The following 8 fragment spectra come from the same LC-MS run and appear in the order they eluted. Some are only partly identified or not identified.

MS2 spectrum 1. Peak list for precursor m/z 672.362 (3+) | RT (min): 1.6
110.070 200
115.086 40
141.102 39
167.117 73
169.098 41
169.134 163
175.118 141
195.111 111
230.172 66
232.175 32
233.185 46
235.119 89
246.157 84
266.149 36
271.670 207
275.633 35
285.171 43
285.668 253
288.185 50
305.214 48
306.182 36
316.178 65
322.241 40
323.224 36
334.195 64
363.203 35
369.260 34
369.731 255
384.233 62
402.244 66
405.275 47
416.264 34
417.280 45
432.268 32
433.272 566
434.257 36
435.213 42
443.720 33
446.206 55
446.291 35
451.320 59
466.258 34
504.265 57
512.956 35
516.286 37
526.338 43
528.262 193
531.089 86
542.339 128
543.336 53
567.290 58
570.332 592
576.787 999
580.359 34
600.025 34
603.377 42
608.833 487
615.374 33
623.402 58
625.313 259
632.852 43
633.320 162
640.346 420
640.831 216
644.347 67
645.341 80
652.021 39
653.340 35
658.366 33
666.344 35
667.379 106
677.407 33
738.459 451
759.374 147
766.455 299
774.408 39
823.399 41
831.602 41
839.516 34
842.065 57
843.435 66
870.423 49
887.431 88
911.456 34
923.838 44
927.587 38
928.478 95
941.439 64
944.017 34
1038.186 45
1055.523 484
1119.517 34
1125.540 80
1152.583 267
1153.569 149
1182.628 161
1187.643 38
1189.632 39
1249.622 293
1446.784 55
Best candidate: (+304.21)-QHPVPPPAQN(+0.98)QNQVR
Probability: 85%
Runners-up: (+304.21)-QHPVPPPAQNQ(+0.98)NQVR (confidence 10%)
Protein: Zyxin (ZYX, Q15942)
Residues: 329-343
Species: Homo sapiens
Residues the ladder does not order: P7-A8, Q13-V14
Peak assignments under the best match:
576.787	y10++
570.332	b2
433.272	b1
1055.523	y9
738.459	a4
766.455	b4
1249.622	y11
1152.583	y10
625.313	y11++
285.668	b2++
110.070	immonium H
528.262	y9++
759.374	y6
175.118	y1
542.339	a2
195.111	int PP
667.379	b3
235.119	int HP
887.431	y7
167.117	int PP-CO
644.347	y5
402.244	y3
941.439	y8-NH3
334.195	b3++
384.233	y3-H2O
305.214	intact tag
405.275	a1
169.098	int PA
141.102	int PA-CO
516.286	y4
266.149	int PPA
666.344	y12-NH3++
363.203	int PPPA

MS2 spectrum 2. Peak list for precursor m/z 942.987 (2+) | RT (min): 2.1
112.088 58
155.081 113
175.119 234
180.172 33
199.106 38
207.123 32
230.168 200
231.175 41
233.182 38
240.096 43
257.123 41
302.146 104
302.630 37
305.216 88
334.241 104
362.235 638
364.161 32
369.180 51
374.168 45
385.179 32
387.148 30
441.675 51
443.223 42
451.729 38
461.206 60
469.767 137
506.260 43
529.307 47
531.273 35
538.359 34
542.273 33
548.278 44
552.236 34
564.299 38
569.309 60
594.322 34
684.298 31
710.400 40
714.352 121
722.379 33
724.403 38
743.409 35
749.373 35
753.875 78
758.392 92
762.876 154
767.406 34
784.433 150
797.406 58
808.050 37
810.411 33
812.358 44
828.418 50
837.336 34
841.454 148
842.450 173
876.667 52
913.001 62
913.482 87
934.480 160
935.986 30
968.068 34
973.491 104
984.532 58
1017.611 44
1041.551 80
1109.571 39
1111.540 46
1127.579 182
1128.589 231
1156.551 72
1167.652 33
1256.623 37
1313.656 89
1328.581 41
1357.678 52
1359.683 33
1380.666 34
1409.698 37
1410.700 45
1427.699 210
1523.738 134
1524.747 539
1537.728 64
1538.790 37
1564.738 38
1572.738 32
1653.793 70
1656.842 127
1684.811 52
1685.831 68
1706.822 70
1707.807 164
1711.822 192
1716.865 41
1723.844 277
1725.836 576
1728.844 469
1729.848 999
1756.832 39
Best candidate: (+304.21)-GP(+15.99)PGESGAAGPTGPIGSR
Probability: 40%
Runners-up: (+304.21)-GPP(+15.99)GESGAAGPTGPIGSR (confidence 35%)
Peak assignments under the best match:
362.235	b1
175.119	y1
1128.589	y13 isotope
1127.579	y13
934.480	precursor-NH3++
784.433	y8
841.454	y9
1523.738	y17
302.146	y3-NH3
334.241	a1
973.491	b8
758.392	b5
1313.656	y15
305.216	intact tag
569.309	y6-NH3
112.088	immonium R-NH3
529.307	y5
1410.700	y16
257.123	int GAAG
1109.571	y13-H2O
564.299	y13++
1256.623	y14
767.406	y8-NH3

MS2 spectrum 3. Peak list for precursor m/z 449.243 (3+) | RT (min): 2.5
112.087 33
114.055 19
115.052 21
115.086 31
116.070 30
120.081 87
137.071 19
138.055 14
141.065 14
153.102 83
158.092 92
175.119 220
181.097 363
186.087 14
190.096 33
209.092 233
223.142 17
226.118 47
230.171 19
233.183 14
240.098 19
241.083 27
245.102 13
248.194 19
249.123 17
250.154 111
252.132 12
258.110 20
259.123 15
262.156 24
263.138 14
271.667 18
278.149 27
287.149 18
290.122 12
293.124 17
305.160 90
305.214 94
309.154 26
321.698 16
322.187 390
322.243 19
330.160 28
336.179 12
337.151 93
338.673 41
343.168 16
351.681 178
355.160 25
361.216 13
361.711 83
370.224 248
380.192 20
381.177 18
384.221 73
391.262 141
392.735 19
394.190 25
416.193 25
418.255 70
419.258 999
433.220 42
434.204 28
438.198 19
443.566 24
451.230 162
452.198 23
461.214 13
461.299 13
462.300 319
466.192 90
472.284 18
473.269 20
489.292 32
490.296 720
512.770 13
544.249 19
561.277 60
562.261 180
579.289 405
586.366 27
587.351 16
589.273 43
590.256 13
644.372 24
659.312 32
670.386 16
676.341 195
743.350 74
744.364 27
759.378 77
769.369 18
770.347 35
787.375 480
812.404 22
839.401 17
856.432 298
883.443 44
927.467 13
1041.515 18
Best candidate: (+304.21)-NAPT(-18.01)PQEFR
Probability: 90%
Runners-up: nothing close
Protein: Neural cell adhesion molecule 1 (NCAM1, P13591)
Residues: 122-130
Species: Homo sapiens
Residues the ladder does not order: none
Peak assignments:
419.258	b1
490.296	b2
579.289	y4
322.187	y2
181.097	int PT(-18.01)
462.300	a2
856.432	y7
175.119	y1
676.341	y5
562.261	y4-NH3
451.230	y3
391.262	a1
305.214	intact tag
337.151	int PQE-H2O
158.092	y1-NH3
305.160	y2-NH3
120.081	immonium F
153.102	int PT(-18.01)-CO
759.378	y6
561.277	y4-H2O
226.118	y3++
433.220	y3-H2O
338.673	y5++
112.087	immonium R-NH3
659.312	y5-NH3
434.204	y3-NH3
330.160	y5-NH3++
278.149	int PT(-18.01)P
309.154	int T(-18.01)PQ
355.160	int PQE
443.566	precursor-NH3+++
380.192	y6++
258.110	int QE
473.269	b2-NH3
240.098	int QE-H2O
438.198	int T(-18.01)PQE
472.284	b2-H2O
839.401	y7-NH3
670.386	b4
587.351	b3
927.467	y8
252.132	int APT(-18.01)

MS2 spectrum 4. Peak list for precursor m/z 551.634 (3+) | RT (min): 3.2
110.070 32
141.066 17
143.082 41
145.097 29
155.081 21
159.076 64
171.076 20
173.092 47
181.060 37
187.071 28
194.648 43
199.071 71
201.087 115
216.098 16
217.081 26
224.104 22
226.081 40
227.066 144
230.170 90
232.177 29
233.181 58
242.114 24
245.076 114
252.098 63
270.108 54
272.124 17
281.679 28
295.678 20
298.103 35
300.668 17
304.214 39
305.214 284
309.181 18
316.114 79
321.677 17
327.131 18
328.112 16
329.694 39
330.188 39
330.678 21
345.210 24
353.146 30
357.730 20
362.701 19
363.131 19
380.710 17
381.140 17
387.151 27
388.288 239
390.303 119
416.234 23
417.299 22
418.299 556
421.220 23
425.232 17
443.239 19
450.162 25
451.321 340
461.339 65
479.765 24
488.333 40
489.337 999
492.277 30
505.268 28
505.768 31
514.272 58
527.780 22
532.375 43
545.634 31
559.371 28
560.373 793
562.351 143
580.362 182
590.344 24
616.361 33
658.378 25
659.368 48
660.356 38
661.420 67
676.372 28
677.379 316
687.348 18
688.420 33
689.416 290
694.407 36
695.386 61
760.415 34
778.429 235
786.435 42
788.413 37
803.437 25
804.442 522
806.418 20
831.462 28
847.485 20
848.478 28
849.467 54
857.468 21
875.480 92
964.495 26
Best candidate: (+304.21)-LAAEDATN(-17.03)EK(+304.21)
Probability: 75%
Runners-up: nothing close
Peak assignments:
489.337	b2
560.373	b3
418.299	b1
804.442	b5
451.321	y1
677.379	y3
689.416	b4
305.214	intact tag
778.429	y4
580.362	y2
227.066	int N(-17.03)E
562.351	y2-H2O
390.303	a1
201.087	int AE
245.076	int ED
875.480	b6
316.114	int AED
199.071	int TN(-17.03)
661.420	a4
461.339	a2
159.076	int DA-CO
252.098	int ATN(-17.03)-H2O
849.467	y5
270.108	int ATN(-17.03)
659.368	y3-H2O
173.092	int AT
532.375	a3
786.435	b5-H2O
143.082	int AA
330.188	y3-H2O++
660.356	y3-NH3
181.060	int TN(-17.03)-H2O
298.103	int AED-H2O
760.415	y4-H2O
545.634	precursor-H2O+++
145.097	int AT-CO
187.071	int DA
281.679	y2-H2O++
387.151	int AAED
217.081	int ED-CO
964.495	y6
416.234	y5-H2O++
330.678	y3-NH3++
857.468	b6-H2O
155.081	int AT-H2O
847.485	a6
171.076	int TN(-17.03)-CO
425.232	y5++
380.710	y4-H2O++
272.124	int AAE
328.112	int TN(-17.03)E

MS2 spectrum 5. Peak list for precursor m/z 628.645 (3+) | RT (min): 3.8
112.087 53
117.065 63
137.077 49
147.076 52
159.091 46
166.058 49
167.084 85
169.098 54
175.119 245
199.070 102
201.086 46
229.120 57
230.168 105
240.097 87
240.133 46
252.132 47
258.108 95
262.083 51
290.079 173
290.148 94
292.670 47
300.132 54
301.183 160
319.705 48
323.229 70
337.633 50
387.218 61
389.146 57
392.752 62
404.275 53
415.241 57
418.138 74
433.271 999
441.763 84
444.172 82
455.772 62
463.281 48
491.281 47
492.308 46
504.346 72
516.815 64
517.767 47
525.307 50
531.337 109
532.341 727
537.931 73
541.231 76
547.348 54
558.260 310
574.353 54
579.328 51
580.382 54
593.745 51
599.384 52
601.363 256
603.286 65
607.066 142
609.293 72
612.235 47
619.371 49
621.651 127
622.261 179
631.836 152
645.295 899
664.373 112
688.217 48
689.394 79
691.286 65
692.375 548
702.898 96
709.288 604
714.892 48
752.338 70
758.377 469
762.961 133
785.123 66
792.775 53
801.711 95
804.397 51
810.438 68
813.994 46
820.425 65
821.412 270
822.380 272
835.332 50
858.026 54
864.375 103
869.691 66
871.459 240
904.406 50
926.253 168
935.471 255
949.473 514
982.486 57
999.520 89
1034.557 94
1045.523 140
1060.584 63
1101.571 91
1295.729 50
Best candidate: (+304.21)-QVC(+57.02)EQLISGQM(+15.99)N(+0.98)R
Probability: 95%
Runners-up: nothing close
Protein: Collagen alpha-1(XII) chain (COL12A1, Q99715)
Residues: 2910-2922
Species: Homo sapiens
Residues the ladder does not order: G9-M11
Peak assignments:
433.271	b1
645.295	y6-CH4SO
532.341	b2
709.288	y6
692.375	b3
949.473	b5
758.377	y7-CH4SO
558.260	y5-CH4SO
822.380	y7
821.412	b4
935.471	y8
175.119	y1
871.459	y8-CH4SO
622.261	y5
1045.523	b6-NH3
664.373	a3
290.148	y2
999.520	y9-CH4SO
418.138	int C(+57.02)EQ
504.346	a2
691.286	y6-H2O
389.146	int VC(+57.02)E
112.087	immonium R-NH3
804.397	b4-NH3

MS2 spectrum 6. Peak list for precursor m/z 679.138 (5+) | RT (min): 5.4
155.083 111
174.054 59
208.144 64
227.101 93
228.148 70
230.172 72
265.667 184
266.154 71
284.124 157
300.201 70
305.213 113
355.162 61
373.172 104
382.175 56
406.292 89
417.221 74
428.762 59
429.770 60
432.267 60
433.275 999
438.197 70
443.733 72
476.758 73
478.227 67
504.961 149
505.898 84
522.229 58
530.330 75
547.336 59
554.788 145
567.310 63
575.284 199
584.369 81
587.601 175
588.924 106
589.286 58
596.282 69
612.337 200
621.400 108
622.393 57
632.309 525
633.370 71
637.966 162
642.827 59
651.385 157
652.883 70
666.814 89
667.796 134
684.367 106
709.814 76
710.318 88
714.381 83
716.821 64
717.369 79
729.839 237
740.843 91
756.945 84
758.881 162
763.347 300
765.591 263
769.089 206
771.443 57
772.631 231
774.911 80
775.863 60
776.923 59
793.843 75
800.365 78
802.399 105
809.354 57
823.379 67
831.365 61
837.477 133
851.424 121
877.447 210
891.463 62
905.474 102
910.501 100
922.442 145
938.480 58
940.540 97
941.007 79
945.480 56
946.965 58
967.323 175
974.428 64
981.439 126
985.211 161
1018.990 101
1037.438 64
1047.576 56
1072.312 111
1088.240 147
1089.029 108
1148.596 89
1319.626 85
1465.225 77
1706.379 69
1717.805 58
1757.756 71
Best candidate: (+304.21)-GAPPPGEPGLSHSGSEQPEQTGLLMGGASGGAR selected as M+1
Probability: 60%
Runners-up: nothing close
Peak assignments:
433.275	b2
632.309	y8
763.347	y9
575.284	y7
284.124	int PGE
305.213	intact tag
373.172	y9-H2O++
910.501	b7
530.330	b3
438.197	int PGEPG
478.227	int PPPGE
355.162	int EQP
945.480	b17++
382.175	y9++

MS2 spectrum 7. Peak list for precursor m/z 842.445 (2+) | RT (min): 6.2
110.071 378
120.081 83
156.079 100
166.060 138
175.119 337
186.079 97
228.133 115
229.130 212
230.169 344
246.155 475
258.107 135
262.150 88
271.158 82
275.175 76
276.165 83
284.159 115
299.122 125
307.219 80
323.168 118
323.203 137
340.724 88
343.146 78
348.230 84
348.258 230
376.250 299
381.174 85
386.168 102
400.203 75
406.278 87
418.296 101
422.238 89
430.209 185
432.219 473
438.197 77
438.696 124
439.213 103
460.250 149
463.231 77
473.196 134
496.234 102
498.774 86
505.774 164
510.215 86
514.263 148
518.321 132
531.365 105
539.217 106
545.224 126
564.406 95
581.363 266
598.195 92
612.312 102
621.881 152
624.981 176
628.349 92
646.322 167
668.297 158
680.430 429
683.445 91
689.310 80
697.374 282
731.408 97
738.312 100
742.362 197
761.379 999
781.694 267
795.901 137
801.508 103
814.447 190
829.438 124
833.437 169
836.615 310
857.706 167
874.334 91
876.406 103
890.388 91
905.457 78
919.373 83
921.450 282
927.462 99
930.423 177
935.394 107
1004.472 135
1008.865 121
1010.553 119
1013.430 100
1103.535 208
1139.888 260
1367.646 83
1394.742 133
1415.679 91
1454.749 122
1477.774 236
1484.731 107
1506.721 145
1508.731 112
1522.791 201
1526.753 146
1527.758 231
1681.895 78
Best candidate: (+304.21)-LYVQDSLEGEAR
Probability: 99%
Runners-up: nothing close
Protein: Prolyl endopeptidase (PREP, P48147)
Residues: 100-111
Species: Homo sapiens
Residues the ladder does not order: L7-E8, G9-E10
Peak assignments:
761.379	y7
246.155	y2
432.219	y4
680.430	b3
175.119	y1
581.363	b2
229.130	y2-NH3
1103.535	y10
833.437	precursor-H2O++
1004.472	y9
258.107	int GEA
1010.553	b6
876.406	y8
418.296	b1

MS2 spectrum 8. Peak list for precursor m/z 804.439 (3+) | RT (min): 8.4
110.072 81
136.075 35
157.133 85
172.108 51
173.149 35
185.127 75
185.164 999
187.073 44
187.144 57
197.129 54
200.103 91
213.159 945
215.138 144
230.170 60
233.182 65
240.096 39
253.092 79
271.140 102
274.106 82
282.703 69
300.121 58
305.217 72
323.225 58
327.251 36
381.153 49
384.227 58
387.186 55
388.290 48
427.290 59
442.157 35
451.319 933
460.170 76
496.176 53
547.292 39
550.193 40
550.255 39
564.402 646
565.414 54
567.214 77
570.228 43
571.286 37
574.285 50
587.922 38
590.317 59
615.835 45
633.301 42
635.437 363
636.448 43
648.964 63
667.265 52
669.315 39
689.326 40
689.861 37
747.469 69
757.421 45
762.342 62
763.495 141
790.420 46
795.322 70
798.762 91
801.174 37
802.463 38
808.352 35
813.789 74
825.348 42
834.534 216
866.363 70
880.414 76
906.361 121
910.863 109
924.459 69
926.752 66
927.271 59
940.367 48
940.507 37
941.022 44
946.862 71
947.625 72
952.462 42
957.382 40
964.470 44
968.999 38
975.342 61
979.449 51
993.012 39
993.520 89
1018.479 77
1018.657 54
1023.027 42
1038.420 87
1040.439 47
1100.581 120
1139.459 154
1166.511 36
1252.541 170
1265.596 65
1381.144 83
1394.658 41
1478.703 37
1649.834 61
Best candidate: IVITGDADIDHDQALAQAIK(+304.21)
Probability: 99%
Runners-up: nothing close
Protein: Band 4.1-like protein 3 (EPB41L3, Q9Y2J2)
Residues: 1039-1058
Species: Homo sapiens
Residues the ladder does not order: I1-V2, I3-T4, G5-I9, D10-D12
Peak assignments:
185.164	a2
213.159	b2
451.319	y1
564.402	y2
635.437	y3
834.534	y5
215.138	int IT
763.495	y4
271.140	int AQA
798.762	precursor-NH3+++
200.103	int QA
993.520	y16++ isotope
157.133	int AL-CO
110.072	immonium H
253.092	int DH
185.127	int AL
947.625	y6
282.703	y2++
924.459	b18++
1265.596	b12
427.290	b4
187.144	int IT-CO
387.186	int ITGD
197.129	int IT-H2O
1018.657	y7
496.176	int DHDQ
172.108	int QA-CO
381.153	int HDQ
757.421	y11++
187.073	int DA
633.301	b12++
993.012	y16++

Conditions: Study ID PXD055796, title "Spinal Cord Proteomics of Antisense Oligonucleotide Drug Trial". Sample species: Homo sapiens. Urea lysis, LysC/trypsin digestion, HLB desalting, TMT labelling with a pooled internal standard per batch, high-pH reversed-phase offline fractionation, nano C18 180-min gradient, data-dependent HCD MS/MS on Orbitrap Astral. The sample: run type: fraction series; material: spinal cord tissue; extract: high-pH reversed-phase peptide fraction; fraction: 57. The sample was digested using trypsin. The peptide ions were fragmented by HCD; the mass spectrometer was Orbitrap Astral.